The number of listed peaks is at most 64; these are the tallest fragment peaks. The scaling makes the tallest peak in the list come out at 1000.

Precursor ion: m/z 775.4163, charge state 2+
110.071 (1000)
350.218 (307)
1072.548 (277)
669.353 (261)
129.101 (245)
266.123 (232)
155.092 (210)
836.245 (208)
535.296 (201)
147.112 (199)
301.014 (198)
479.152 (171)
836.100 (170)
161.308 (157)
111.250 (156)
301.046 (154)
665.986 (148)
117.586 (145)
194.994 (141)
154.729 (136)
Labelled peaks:
  147.112 y1
  1072.548 y10
  669.353 y12^2+
  350.218 b3
  535.296 b5
  129.101 y1-H2O
  266.123 HQ internal
  110.071 Imm-H
Candidate sequences:
  LVHQGIVLGEDNQK, probability 0.90
PTMs: none
Matched intensity: 58%
Backbone bonds with an ion: 5 of 13
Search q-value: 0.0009
Protein match: Leucine--tRNA ligase (leuS, A0A0K2GJ43)
Precursor neutral mass: 1548.818 Da
Residues whose order the peaks leave open: L1-V2, I6-Q13

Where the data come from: The sample was obtained from Nitrospira moscoviensis. Proteolysis was carried out with trypsin. The instrument in this experiment was Q Exactive.